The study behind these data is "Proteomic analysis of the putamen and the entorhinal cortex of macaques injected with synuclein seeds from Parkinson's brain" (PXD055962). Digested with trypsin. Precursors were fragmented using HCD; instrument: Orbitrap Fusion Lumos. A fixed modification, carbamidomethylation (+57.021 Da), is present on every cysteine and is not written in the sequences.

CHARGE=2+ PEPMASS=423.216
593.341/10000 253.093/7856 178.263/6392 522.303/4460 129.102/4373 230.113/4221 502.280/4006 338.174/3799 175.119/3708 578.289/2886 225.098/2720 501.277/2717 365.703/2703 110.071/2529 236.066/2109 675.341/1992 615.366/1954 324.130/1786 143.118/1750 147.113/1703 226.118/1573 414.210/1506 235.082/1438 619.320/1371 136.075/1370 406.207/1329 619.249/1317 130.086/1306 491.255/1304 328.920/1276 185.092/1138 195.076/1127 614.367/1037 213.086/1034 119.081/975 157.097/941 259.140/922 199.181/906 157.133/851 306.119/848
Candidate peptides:
1. DHAVFTR	95%
Elemental formula: C37H56N12O11 | Explained intensity: 43% | Protein match: DnaJ homolog subfamily A member 1 (DNAJA1, A0A2I3LLW0) | Residues: 247-253
Peak labels:
- imm H, 110.07
- y1, 175.12
- a2, 225.10
- b2-H2O, 235.08
- b2, 253.09
- y2-NH3, 259.14
- b3-H2O, 306.12
- b3, 324.13
- y6++, 365.70
- y3-NH3, 406.21
- precursor-H2O++, 414.21
- y4, 522.30
- y5, 593.34